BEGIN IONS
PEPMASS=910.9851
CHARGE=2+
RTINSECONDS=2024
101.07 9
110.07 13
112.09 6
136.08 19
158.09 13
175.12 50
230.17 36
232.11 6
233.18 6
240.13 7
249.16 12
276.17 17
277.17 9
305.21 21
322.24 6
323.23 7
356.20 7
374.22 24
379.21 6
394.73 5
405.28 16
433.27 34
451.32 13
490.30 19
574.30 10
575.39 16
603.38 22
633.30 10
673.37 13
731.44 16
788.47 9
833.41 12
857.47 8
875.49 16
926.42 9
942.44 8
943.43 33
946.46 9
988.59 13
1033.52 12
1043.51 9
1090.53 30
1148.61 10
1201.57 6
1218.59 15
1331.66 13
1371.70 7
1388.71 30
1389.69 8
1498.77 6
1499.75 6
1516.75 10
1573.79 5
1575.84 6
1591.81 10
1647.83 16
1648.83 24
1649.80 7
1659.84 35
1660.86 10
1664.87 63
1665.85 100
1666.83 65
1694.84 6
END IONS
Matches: {"[TMTpro]-QGLQGSLC[Carbamidomethyl]VAEQAR": "99%"}
Mods: a TMTpro tag on the N-terminus and carbamidomethylation on C8
Precursor mass error: +1.2 ppm
Explained intensity: 43%
Bonds covered: 12 of 13
Source protein: Rootletin (Crocc, Q8CJ40)
Taxon: Mus musculus
Neutral mass: 1819.956 Da
Stretches of unproven order: A10-E11
Interpreted peaks: 175.12 y1, 374.22 y3, 574.30 y5, 673.37 y6, 833.41 y7, 946.46 y8, 1033.52 y9, 1090.53 y10, 1218.59 y11, 1331.66 y12, 1388.71 y13, 433.27 b1, 490.30 b2, 603.38 b3, 731.44 b4, 788.47 b5, 875.49 b6, 988.59 b7, 1148.61 b8, 1575.84 b12, 158.09 y1-NH3, 1201.57 y11-NH3, 1371.70 y13-NH3, 857.47 b6-H2O, 405.28 a1, 575.39 a3, 101.07 Q immonium, 112.09 R-NH3 immonium, 305.21 whole tag

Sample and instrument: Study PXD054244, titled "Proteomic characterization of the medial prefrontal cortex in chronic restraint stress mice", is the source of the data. The sample originates from Mus musculus. Experimental condition: material: medial prefrontal cortex. Cleavage enzyme: trypsin. What were the spectra measured on? Orbitrap Fusion Lumos.